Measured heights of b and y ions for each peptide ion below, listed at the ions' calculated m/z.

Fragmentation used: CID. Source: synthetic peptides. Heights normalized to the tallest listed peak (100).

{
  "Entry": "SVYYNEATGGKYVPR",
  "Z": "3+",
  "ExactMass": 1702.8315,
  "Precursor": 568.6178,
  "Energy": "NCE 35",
  "Mz": [187.108, 267.655, 272.172, 331.703, 350.171, 360.214, 371.240, 388.724, 439.248, 474.767, 513.234, 534.303, 539.288, 596.309, 627.277, 662.398, 667.307, 677.841, 716.841, 756.320, 759.373, 765.367, 776.441, 808.907, 827.357, 877.489, 928.405, 948.526, 985.426, 1042.448, 1170.543],
  "abundance": [5, 1, 1, 1, 3, 1, 1, 1, 1, 1, 1, 1, 2, 7, 1, 1, 1, 16, 1, 1, 100, 1, 1, 1, 1, 1, 1, 1, 1, 1, 1],
  "assignment": ["b2", "y4^2", "y2", "y5^2", "b3", "y6^2", "y3", "y7^2", "y8^2", "y9^2", "b4", "y4", "y10^2", "y11^2", "b5", "y5", "b12^2", "y12^2", "b13^2", "b6", "y13^2", "b14^2", "y7", "y14^2", "b7", "y8", "b8", "y9", "b9", "b10", "b11"]
}

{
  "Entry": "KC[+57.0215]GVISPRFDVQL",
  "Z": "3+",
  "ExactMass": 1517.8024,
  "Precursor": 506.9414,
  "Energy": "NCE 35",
  "Mz": [223.115, 260.160, 279.657, 289.133, 323.173, 346.154, 359.229, 371.699, 389.216, 437.743, 445.223, 449.750, 474.256, 481.259, 523.284, 558.307, 580.798, 587.335, 621.324, 630.332, 645.339, 694.361, 742.392, 777.425, 874.478, 898.493, 961.510, 1045.561, 1259.656],
  "abundance": [1, 1, 1, 1, 2, 1, 1, 1, 1, 1, 1, 1, 1, 1, 1, 1, 4, 1, 1, 20, 1, 100, 1, 1, 1, 1, 1, 1, 1],
  "assignment": ["b4^2", "y2", "b5^2", "b2", "b6^2", "b3", "y3", "b7^2", "y6^2", "y7^2", "b4", "b8^2", "y4", "y8^2", "b9^2", "b5", "b10^2", "y10^2", "y5", "b11^2", "b6", "b12^2", "b7", "y6", "y7", "b8", "y8", "b9", "b11"]
}

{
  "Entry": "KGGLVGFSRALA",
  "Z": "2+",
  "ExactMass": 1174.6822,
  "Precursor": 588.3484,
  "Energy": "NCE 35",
  "Mz": [186.124, 203.139, 243.145, 274.176, 330.197, 332.692, 356.229, 361.203, 373.713, 430.277, 451.764, 455.298, 467.279, 487.283, 512.319, 517.309, 524.301, 543.825, 659.388, 664.378, 721.399, 746.420, 820.468, 902.521, 933.552, 973.558, 990.573, 1047.595, 1086.642],
  "abundance": [1, 1, 2, 1, 1, 1, 10, 1, 1, 3, 10, 23, 1, 10, 4, 13, 1, 33, 5, 14, 100, 1, 48, 1, 5, 2, 12, 49, 1],
  "assignment": ["b2", "y2", "b3", "y3", "b7^2", "y6^2", "b4", "y7^2", "b8^2", "y4", "b9^2", "b5", "y9^2", "b10^2", "b6", "y5", "y11^2", "b11^2", "b7", "y6", "y7", "b8", "y8", "b9", "y9", "b10", "y10", "y11", "b11"]
}

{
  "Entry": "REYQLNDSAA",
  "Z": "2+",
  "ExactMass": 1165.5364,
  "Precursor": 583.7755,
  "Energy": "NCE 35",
  "Mz": [248.124, 286.151, 363.151, 449.214, 460.217, 477.194, 503.733, 539.252, 577.273, 590.278, 690.357, 718.337, 804.400, 881.400, 919.427, 1006.459, 1010.443, 1077.496],
  "abundance": [2, 1, 3, 4, 3, 7, 19, 100, 6, 2, 15, 3, 10, 1, 6, 12, 1, 1],
  "assignment": ["y3", "b2", "y4", "b3", "b7^2", "y5", "b8^2", "b9^2", "b4", "y6", "b5", "y7", "b6", "y8", "b7", "b8", "y9", "b9"]
}

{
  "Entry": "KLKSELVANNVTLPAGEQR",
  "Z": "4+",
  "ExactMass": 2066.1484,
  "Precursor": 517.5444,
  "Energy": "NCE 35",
  "Mz": [153.109, 175.119, 196.123, 229.160, 233.818, 242.186, 245.124, 266.841, 293.682, 303.178, 328.534, 329.169, 366.549, 370.281, 385.711, 399.571, 399.758, 432.220, 433.254, 435.276, 436.235, 457.313, 485.769, 489.242, 492.298, 503.300, 526.979, 545.986, 549.319, 560.279, 598.854, 599.812, 609.330, 631.686, 635.331, 647.025, 649.377, 657.331, 684.865, 699.440, 705.919, 741.407, 754.446, 770.416, 798.508, 805.928, 818.475, 849.444, 869.545, 871.463, 882.996, 913.492, 970.532, 983.588, 1084.575, 1097.631],
  "abundance": [1, 2, 1, 1, 1, 1, 1, 1, 1, 3, 1, 60, 5, 1, 12, 29, 29, 3, 23, 2, 5, 1, 4, 13, 4, 9, 4, 3, 41, 5, 21, 6, 2, 4, 2, 3, 43, 100, 1, 2, 97, 1, 1, 6, 1, 1, 1, 1, 1, 20, 1, 1, 1, 1, 1, 1],
  "assignment": ["b4^3", "y1", "b5^3", "b4^2", "b6^3", "b2", "y4^2", "b7^3", "b5^2", "y2", "b9^3", "y6^2", "b10^3", "b3", "y7^2", "b11^3", "b7^2", "y3", "b12^3", "b8^2", "y8^2", "b4", "y9^2", "y4", "b9^2", "b14^3", "b15^3", "b16^3", "b10^2", "y5", "b11^2", "y11^2", "y17^3", "b18^3", "y12^2", "y18^3", "b12^2", "y6", "y13^2", "b6", "b13^2", "y14^2", "b14^2", "y7", "b7", "y15^2", "b16^2", "y16^2", "b8", "y8", "b17^2", "y17^2", "y9", "b9", "y10", "b10"]
}

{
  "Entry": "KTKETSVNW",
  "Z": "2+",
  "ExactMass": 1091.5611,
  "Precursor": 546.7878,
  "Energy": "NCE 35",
  "Mz": [205.097, 230.150, 244.147, 319.140, 338.187, 358.245, 387.721, 418.208, 432.217, 444.743, 482.740, 487.287, 505.241, 588.335, 606.288, 675.367, 735.331, 774.436, 863.426, 888.479, 964.473],
  "abundance": [47, 7, 2, 56, 2, 5, 4, 28, 2, 89, 4, 15, 11, 9, 7, 8, 4, 86, 45, 100, 50],
  "assignment": ["y1", "b2", "b4^2", "y2", "b6^2", "b3", "b7^2", "y3", "y7^2", "b8^2", "y8^2", "b4", "y4", "b5", "y5", "b6", "y6", "b7", "y7", "b8", "y8"]
}

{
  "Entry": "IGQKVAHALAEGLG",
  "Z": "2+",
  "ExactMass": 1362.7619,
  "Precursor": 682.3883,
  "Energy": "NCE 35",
  "Mz": [246.145, 299.171, 375.187, 384.206, 403.238, 427.266, 446.225, 459.780, 469.259, 495.298, 526.335, 533.306, 559.309, 559.819, 588.330, 597.336, 597.372, 625.846, 644.872, 734.431, 767.405, 805.468, 838.442, 918.552, 937.510, 989.589, 1065.605, 1118.632, 1175.653, 1193.664, 1250.685],
  "abundance": [1, 2, 3, 1, 1, 2, 5, 3, 1, 5, 4, 1, 2, 35, 53, 8, 8, 2, 100, 8, 7, 7, 5, 17, 3, 12, 2, 3, 2, 1, 1],
  "assignment": ["y3", "b3", "y4", "y8^2", "b8^2", "b4", "y5", "b9^2", "y10^2", "b10^2", "b5", "y11^2", "y6", "b11^2", "b12^2", "y12^2", "b6", "y13^2", "b13^2", "b7", "y8", "b8", "y9", "b9", "y10", "b10", "y11", "b11", "b12", "y12", "y13"]
}

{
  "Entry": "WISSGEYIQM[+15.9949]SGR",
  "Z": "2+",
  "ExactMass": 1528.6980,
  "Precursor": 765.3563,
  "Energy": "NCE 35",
  "Mz": [232.140, 300.171, 319.172, 387.203, 435.711, 466.208, 474.235, 500.232, 528.743, 531.256, 572.259, 594.266, 615.775, 660.299, 672.317, 707.350, 823.362, 870.414, 936.446, 999.456, 1056.478, 1064.505, 1143.510, 1211.540, 1230.542, 1298.572, 1343.626, 1355.594],
  "abundance": [2, 15, 7, 5, 1, 15, 2, 1, 3, 3, 1, 40, 28, 8, 5, 26, 8, 33, 13, 10, 20, 6, 21, 5, 100, 3, 1, 2],
  "assignment": ["y2", "b2", "y3", "b3", "y7^2", "y4", "b4", "y8^2", "y9^2", "b5", "y10^2", "y5", "y11^2", "b6", "y12^2", "y6", "b7", "y7", "b8", "y8", "y9", "b9", "y10", "b10", "y11", "b11", "y12", "b12"]
}

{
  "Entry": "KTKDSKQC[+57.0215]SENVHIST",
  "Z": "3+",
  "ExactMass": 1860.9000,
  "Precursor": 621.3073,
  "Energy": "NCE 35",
  "Mz": [207.098, 229.124, 230.150, 237.140, 320.182, 358.245, 400.201, 408.732, 457.241, 473.272, 488.748, 523.732, 532.264, 556.309, 560.304, 587.761, 596.785, 653.806, 670.352, 688.399, 695.325, 703.341, 752.838, 771.870, 799.394, 816.886, 828.412, 867.410, 871.928, 886.427, 976.488, 1046.457, 1063.520, 1174.516, 1192.563, 1302.611, 1306.606, 1389.643, 1405.674, 1504.670],
  "abundance": [5, 1, 4, 1, 4, 3, 2, 5, 10, 11, 6, 5, 4, 3, 3, 16, 10, 6, 8, 10, 27, 53, 17, 100, 11, 16, 51, 89, 6, 6, 1, 5, 1, 1, 1, 1, 1, 1, 1, 1],
  "assignment": ["y2", "y4^2", "b2", "b4^2", "y3", "b3", "y7^2", "b7^2", "y4", "b4", "b8^2", "y9^2", "b9^2", "y5", "b5", "y10^2", "b10^2", "b11^2", "y6", "b6", "y12^2", "b12^2", "y13^2", "b13^2", "y7", "y14^2", "b14^2", "y15^2", "b15^2", "y8", "b8", "y9", "b9", "y10", "b10", "y11", "b11", "y12", "b12", "y13"]
}

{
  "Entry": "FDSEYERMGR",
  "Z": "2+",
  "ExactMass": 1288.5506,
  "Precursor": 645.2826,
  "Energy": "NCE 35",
  "Mz": [232.140, 263.103, 324.666, 350.135, 363.181, 406.198, 464.196, 470.719, 479.177, 514.235, 519.282, 558.227, 571.748, 648.325, 771.283, 811.388, 927.384, 940.431, 1027.463, 1058.425, 1115.446, 1142.490],
  "abundance": [1, 1, 1, 1, 3, 7, 1, 1, 1, 100, 4, 1, 1, 1, 1, 1, 1, 1, 1, 1, 2, 1],
  "assignment": ["y2", "b2", "y5^2", "b3", "y3", "y6^2", "b7^2", "y7^2", "b4", "y8^2", "y4", "b9^2", "y9^2", "y5", "b6", "y6", "b7", "y7", "y8", "b8", "b9", "y9"]
}

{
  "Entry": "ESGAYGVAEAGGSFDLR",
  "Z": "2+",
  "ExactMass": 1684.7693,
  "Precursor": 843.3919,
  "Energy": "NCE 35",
  "Mz": [274.103, 288.203, 345.140, 403.230, 476.230, 508.204, 550.298, 561.283, 565.225, 589.794, 637.330, 664.294, 671.325, 694.352, 735.331, 735.355, 751.373, 778.871, 822.410, 864.373, 935.411, 951.453, 992.432, 1022.490, 1049.453, 1121.559, 1136.485, 1178.580, 1283.554, 1341.643, 1398.581, 1412.680, 1469.702, 1511.665, 1556.734],
  "abundance": [1, 7, 1, 4, 1, 5, 8, 1, 3, 1, 9, 19, 10, 23, 16, 16, 61, 3, 48, 11, 20, 43, 10, 100, 5, 10, 4, 46, 2, 13, 9, 1, 1, 4, 1],
  "assignment": ["b3", "y2", "b4", "y3", "y9^2", "b5", "y4", "y11^2", "b6", "y12^2", "y5", "b7", "y13^2", "y6", "b8", "y15^2", "y7", "y16^2", "y8", "b9", "b10", "y9", "b11", "y10", "b12", "y11", "b13", "y12", "b14", "y13", "b15", "y14", "y15", "b16", "y16"]
}

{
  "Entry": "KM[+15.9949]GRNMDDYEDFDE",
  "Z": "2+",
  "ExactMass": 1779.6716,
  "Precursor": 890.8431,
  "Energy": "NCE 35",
  "Mz": [263.087, 276.138, 333.159, 410.156, 425.189, 482.702, 489.260, 525.183, 564.234, 603.303, 628.755, 654.225, 686.269, 724.767, 734.344, 753.278, 759.803, 817.289, 817.317, 826.796, 849.371],
  "abundance": [4, 1, 1, 5, 3, 3, 4, 5, 3, 2, 14, 23, 64, 1, 5, 4, 35, 100, 100, 15, 36],
  "assignment": ["y2", "b2", "b3", "y3", "b7^2", "b8^2", "b4", "y4", "b9^2", "b5", "b10^2", "y5", "b11^2", "y11^2", "b6", "y12^2", "b12^2", "y6", "b13^2", "y13^2", "b7"]
}

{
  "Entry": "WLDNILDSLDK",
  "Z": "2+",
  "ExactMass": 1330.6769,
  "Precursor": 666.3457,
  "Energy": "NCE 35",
  "Mz": [262.140, 289.145, 300.171, 345.687, 375.224, 402.229, 415.198, 459.251, 462.256, 516.764, 529.241, 573.306, 577.283, 642.325, 690.367, 755.409, 803.451, 870.436, 917.494, 957.468, 1032.521, 1070.552, 1145.605, 1185.579],
  "abundance": [3, 1, 15, 1, 1, 1, 2, 1, 10, 1, 4, 5, 8, 6, 12, 2, 9, 4, 5, 1, 100, 1, 7, 3],
  "assignment": ["y2", "y5^2", "b2", "y6^2", "y3", "y7^2", "b3", "y8^2", "y4", "y9^2", "b4", "y10^2", "y5", "b5", "y6", "b6", "y7", "b7", "y8", "b8", "y9", "b9", "y10", "b10"]
}

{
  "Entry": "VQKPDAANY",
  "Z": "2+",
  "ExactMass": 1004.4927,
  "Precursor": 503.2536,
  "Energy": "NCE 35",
  "Mz": [182.081, 227.145, 228.134, 296.124, 320.177, 356.229, 367.161, 389.690, 412.717, 438.198, 453.719, 553.225, 568.309, 639.346, 650.278, 710.383, 778.373, 824.426, 906.432],
  "abundance": [12, 1, 53, 20, 1, 11, 5, 1, 39, 4, 13, 1, 8, 11, 53, 40, 100, 26, 5],
  "assignment": ["y1", "b4^2", "b2", "y2", "b6^2", "b3", "y3", "y7^2", "b8^2", "y4", "y8^2", "y5", "b5", "b6", "y6", "b7", "y7", "b8", "y8"]
}